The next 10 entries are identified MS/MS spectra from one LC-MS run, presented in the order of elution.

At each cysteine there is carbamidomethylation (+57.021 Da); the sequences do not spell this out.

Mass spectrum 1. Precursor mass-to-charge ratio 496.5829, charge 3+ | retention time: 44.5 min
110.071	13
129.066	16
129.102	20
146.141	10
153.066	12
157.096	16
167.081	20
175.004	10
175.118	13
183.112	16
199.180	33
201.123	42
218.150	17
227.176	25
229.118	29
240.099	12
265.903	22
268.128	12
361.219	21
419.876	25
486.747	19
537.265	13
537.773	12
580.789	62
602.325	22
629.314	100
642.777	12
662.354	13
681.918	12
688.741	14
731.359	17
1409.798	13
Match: LLEGDTQEQQQAK, probability 0.90
Backbone bonds with an ion: 4 of 12
Fragment annotation:
y1-18	129.102
a2	199.180
y2-17	201.123
y2	218.150
b2	227.176
y5	602.325
b6	629.314

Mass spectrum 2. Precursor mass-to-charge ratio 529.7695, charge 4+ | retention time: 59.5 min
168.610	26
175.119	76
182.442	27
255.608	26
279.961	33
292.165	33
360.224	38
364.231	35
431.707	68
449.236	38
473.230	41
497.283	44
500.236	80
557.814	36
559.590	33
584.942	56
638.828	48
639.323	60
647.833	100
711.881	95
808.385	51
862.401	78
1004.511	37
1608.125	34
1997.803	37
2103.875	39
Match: ILHHSVTSEIHGGGGGQHHR, probability 0.90
Backbone bonds with an ion: 7 of 19
Fragment annotation:
y1	175.119
b3	364.231
y9(2+)	431.707
y3	449.236
y10(2+)	500.236
y17(3+)	584.942
y16(2+)	808.385
y9	862.401
b9	1004.511

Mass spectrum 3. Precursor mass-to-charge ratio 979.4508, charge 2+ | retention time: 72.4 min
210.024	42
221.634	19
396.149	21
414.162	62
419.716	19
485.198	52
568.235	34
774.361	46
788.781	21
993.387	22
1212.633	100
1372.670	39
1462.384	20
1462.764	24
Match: [Gln->pyro-Glu]-QSSQATCPESGQLYYKK, probability 0.90
Backbone bonds with an ion: 4 of 16
Fragment annotation:
b4-18	396.149
b4	414.162
b5	485.198
b6-18	568.235
y10	1212.633
y11	1372.670

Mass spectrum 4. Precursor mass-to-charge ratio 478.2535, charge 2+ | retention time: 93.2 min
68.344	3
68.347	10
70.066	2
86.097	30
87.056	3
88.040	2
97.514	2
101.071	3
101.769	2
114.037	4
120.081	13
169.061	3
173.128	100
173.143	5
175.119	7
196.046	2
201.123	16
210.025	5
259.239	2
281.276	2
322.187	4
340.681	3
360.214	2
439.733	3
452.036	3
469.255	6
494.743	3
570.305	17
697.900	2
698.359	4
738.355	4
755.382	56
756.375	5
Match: SLGQTFFR, probability 0.99
Backbone bonds with an ion: 6 of 7
Fragment annotation:
imm(L/I)	86.097
imm(Q)	101.071
imm(F)	120.081
a2	173.128
y1	175.119
b2	201.123
y2	322.187
y5-18(2+)	340.681
y3	469.255
y4	570.305
y5	698.359
y6-17	738.355
y6	755.382

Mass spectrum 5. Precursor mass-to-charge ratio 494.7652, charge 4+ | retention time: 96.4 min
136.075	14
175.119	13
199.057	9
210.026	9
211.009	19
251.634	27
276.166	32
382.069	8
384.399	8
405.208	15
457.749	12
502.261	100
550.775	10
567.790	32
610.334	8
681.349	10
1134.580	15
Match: KRQEQMLYGINIPETR, probability 0.90
Backbone bonds with an ion: 7 of 15
Fragment annotation:
imm(Y)	136.075
y1	175.119
y4(2+)	251.634
y2	276.166
y3	405.208
b7(2+)	457.749
y4	502.261
b9(2+)	567.790
b11(2+)	681.349
b9	1134.580

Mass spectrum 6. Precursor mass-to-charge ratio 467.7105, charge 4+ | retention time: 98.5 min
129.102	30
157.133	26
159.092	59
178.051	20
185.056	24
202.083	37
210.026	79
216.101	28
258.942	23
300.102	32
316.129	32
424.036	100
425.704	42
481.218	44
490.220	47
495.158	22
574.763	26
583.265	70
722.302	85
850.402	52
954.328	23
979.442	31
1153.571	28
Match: SNEGMALWEKYCHSR, probability 0.90
Backbone bonds with an ion: 5 of 14
Fragment annotation:
imm(W)	159.092
b2-17	185.056
b2	202.083
int WE	316.129
y6(2+)	425.704
y7-18(2+)	481.218
y7(2+)	490.220
y8(2+)	583.265
y5	722.302
y6	850.402
y7	979.442

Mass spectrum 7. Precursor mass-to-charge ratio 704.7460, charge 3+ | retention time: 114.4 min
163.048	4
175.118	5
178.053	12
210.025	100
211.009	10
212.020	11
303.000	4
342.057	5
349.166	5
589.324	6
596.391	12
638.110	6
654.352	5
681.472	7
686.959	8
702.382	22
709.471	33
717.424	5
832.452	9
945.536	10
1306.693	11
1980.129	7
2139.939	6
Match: VRNLLLPPTYLDKDSIVR, probability 0.90
Backbone bonds with an ion: 8 of 17
Fragment annotation:
y1	175.118
y5	589.324
b5	596.391
a6	681.472
y12(2+)	702.382
b6	709.471
y6	717.424
y7	832.452
y8	945.536
y11	1306.693

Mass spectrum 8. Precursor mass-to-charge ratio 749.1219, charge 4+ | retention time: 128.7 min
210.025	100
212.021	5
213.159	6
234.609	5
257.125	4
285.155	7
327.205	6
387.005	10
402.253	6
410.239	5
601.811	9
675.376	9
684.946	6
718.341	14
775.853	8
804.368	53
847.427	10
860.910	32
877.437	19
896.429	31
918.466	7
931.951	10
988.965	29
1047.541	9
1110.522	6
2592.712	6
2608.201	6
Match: LVNTYGQAAVNAALGDSWDAVSDKEKDR, probability 0.99
Backbone bonds with an ion: 14 of 27
Fragment annotation:
b2	213.159
int GQA	257.125
int AVN	285.155
b3	327.205
b4-18	410.239
y5	675.376
y12(2+)	718.341
y13(2+)	775.853
y14(2+)	804.368
b8	847.427
y15(2+)	860.910
y7	877.437
y16(2+)	896.429
b9	918.466
y17(2+)	931.951
y18(2+)	988.965
y9	1047.541

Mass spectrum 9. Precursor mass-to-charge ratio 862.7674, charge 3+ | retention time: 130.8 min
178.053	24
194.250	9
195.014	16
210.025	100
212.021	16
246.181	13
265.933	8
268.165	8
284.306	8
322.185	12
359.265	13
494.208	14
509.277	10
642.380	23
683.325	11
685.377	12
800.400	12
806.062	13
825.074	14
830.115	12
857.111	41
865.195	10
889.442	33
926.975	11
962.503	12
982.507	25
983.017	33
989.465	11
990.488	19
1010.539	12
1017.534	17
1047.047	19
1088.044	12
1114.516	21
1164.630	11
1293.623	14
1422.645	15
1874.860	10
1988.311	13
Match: LGYCIQKVMEAEFKSCPADLVK, probability 0.90
Backbone bonds with an ion: 11 of 21
Fragment annotation:
y2	246.181
y3	359.265
b4	494.208
y9(2+)	509.277
y6	642.380
y20(3+)	806.062
y8	889.442
b8	962.503
y17(2+)	990.488
y9	1017.534
y18(2+)	1047.047
b19(2+)	1114.516
y10	1164.630
b11	1293.623

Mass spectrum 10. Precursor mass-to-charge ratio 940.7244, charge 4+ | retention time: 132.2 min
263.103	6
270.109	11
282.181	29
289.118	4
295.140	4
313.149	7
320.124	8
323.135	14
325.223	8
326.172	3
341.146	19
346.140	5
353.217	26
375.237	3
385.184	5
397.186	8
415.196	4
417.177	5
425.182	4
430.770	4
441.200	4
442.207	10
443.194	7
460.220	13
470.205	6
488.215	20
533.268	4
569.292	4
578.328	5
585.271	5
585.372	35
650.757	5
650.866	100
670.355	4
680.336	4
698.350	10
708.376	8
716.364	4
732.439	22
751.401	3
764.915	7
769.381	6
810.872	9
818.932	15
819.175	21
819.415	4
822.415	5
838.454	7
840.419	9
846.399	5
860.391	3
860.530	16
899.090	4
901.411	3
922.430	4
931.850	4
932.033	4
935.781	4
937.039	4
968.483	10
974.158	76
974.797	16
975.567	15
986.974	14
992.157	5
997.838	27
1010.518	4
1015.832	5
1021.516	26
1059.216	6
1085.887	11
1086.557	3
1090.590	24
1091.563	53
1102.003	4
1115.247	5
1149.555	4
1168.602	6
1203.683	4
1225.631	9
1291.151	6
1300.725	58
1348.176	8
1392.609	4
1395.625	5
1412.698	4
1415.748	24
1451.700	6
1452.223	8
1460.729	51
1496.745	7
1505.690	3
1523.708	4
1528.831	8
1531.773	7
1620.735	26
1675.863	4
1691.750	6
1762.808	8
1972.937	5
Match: FDGPAPIAAPQNMNSTKTNEFIDPIDDKFPLSIR, probability 0.99
Backbone bonds with an ion: 24 of 33
Fragment annotation:
b2	263.103
int DGP	270.109
int API	282.181
b3	320.124
int IDP	326.172
int DGPA	341.146
int APIA	353.217
y3	375.237
b4	417.177
y7(2+)	430.770
int DPID	441.200
a5	460.220
b5-18	470.205
b5	488.215
int PIDDK	569.292
int PIAAPQ	578.328
b6	585.271
y5	585.372
y11(2+)	650.866
a7	670.355
b7-18	680.336
b7	698.350
y12(2+)	708.376
int PIDDKF	716.364
y6	732.439
y13(2+)	764.915
b8	769.381
b9-18	822.415
y14(2+)	838.454
b9	840.419
y7	860.530
y25(3+)	974.158
y8	975.567
y26(3+)	997.838
y17(2+)	1010.518
y27(3+)	1021.516
y28(3+)	1059.216
y9	1090.590
y29(3+)	1091.563
y30(3+)	1115.247
y20(2+)	1168.602
y10	1203.683
y21(2+)	1225.631
y22(2+)	1291.151
y11	1300.725
y23(2+)	1348.176
y12	1415.748
y25-18(2+)	1451.700
y25-17(2+)	1452.223
y25(2+)	1460.729
b28-18(2+)	1505.690
y13	1528.831
y27(2+)	1531.773

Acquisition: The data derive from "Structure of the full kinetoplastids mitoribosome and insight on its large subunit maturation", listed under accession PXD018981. The study's record names Leishmania tarentolae and Trypanosoma cruzi cruzi. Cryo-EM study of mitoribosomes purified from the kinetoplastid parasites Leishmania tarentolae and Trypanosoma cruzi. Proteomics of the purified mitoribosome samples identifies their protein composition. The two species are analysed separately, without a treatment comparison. Proteins were digested with trypsin. The instrument was Q Exactive.